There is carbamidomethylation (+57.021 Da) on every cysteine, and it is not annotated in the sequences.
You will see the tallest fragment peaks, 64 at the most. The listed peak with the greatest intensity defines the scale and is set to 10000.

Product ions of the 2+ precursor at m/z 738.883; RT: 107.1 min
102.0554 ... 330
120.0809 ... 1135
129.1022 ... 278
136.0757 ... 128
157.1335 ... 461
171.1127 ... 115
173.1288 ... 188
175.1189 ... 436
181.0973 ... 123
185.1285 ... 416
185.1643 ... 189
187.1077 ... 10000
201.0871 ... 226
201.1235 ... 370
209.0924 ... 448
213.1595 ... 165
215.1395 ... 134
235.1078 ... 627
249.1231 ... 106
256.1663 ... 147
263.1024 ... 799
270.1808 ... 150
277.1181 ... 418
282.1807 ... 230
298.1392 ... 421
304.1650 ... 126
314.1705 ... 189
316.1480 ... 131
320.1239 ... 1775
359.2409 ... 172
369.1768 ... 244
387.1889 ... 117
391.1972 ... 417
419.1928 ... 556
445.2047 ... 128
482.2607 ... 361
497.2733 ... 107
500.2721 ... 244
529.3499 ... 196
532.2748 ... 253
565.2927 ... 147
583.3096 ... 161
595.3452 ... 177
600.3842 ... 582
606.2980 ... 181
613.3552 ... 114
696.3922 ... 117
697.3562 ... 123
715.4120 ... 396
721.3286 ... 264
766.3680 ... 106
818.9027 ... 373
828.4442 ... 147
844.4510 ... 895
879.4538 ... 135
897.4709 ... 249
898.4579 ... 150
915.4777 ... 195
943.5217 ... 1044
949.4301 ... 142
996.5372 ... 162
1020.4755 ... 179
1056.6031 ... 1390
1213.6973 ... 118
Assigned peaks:
m/z 187.1077: y2
m/z 316.1480: y3
m/z 201.1235: b2
m/z 500.2721: b5
m/z 613.3552: b6
m/z 828.4442: b8
m/z 915.4777: b9
m/z 298.1392: y3-H2O
m/z 445.2047: y4-H2O
m/z 282.1807: b3-H2O
m/z 482.2607: b5-H2O
m/z 595.3452: b6-H2O
m/z 696.3922: b7-H2O
m/z 897.4709: b9-H2O
m/z 898.4579: b9-NH3
m/z 996.5372: b10-H2O
m/z 173.1288: a2
m/z 171.1127: int. VA
m/z 201.0871: int. AE
m/z 215.1395: int. LT
m/z 249.1231: int. FE-CO
m/z 277.1181: int. FE
m/z 314.1705: int. AEL
m/z 387.1889: int. SVAE
m/z 102.0554: imm E
m/z 120.0809: imm F
Putative peptide: LSVAELTNSVFEPA, probability 99%
Molecular formula: C66H105N15O23
Matched intensity: 53%
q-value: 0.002
Taxon: Giardia intestinalis
Neutral mass: 1475.751 Da
Order taken from the database: L1-S2, V3-E5, T7-N8, V10-F11, P13-A14

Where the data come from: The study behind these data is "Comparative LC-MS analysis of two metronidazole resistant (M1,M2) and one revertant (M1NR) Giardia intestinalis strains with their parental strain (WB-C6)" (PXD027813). Sample source (organism): Giardia lamblia ATCC 50803. Recorded for this sample: material: trophozoite cells; medium: TYI-S-33; strain: WB-C6; genotype: parental, metronidazole sensitive. The protease used was trypsin. Mass spectrometer Q Exactive Plus, fragmentation HCD.